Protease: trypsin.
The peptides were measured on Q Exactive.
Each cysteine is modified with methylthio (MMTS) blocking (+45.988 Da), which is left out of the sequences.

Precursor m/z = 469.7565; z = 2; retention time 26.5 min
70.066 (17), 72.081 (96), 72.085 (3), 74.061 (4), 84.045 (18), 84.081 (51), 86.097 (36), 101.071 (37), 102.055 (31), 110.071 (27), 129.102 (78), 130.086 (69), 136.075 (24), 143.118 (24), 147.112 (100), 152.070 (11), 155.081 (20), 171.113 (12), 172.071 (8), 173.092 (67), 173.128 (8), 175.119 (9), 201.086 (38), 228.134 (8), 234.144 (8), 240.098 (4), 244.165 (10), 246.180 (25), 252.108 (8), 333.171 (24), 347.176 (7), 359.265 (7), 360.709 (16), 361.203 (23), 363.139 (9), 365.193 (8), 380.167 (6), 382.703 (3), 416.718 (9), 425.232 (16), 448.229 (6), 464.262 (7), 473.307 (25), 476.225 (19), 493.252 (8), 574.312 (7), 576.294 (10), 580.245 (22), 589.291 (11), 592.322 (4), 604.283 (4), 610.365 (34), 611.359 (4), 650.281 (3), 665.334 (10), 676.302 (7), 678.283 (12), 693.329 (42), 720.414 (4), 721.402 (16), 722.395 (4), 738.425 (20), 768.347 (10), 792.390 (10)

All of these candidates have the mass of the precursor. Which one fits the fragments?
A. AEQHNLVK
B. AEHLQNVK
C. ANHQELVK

Answer: A
Count the b and y ions that match: 10 for A, 7 for B and 7 for C.

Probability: 99%
Fragment matches:
72.081  Imm-V
84.045  Imm-E-H2O
84.081  Imm-K-NH3
86.097  Imm-L/I
101.071  Imm-Q
102.055  Imm-E
110.071  Imm-H
129.102  y1-H2O
130.086  y1-NH3
147.112  y1
173.092  a2
201.086  b2
228.134  internal-NL
246.180  y2
252.108  internal-HN
359.265  y3
361.203  y6-NH3^2+
365.193  internal-HNL
380.167  internal-QHN
425.232  y7-H2O^2+
464.262  internal-HNLV
473.307  y4
493.252  internal-QHNL
580.245  b5
610.365  y5
665.334  a6
676.302  b6-NH3
693.329  b6
721.402  y6-NH3
738.425  y6
792.390  b7